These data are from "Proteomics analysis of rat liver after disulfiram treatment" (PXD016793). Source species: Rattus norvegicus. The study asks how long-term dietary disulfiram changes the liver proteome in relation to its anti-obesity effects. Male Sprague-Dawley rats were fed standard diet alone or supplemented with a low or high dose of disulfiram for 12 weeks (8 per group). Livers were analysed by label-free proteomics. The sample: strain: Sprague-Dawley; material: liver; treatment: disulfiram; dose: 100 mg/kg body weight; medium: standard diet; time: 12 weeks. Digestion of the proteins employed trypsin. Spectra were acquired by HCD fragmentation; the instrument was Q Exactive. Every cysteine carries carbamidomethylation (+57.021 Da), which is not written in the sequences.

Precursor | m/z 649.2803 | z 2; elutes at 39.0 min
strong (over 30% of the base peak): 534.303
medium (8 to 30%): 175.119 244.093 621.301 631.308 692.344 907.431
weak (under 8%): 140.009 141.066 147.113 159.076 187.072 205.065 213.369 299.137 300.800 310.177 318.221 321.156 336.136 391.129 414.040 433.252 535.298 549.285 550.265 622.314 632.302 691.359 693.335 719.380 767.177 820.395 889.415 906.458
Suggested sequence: GEGM(+15.99)SQ(+0.98)AATICR 80%; alternatively something else 20%
Matched peaks:
y8 907.431
y1 175.119
b3 244.093
b2 187.072
y7 820.395
y8-H2O 889.415
y6 691.359
a2 159.076
b4 391.129
y4 549.285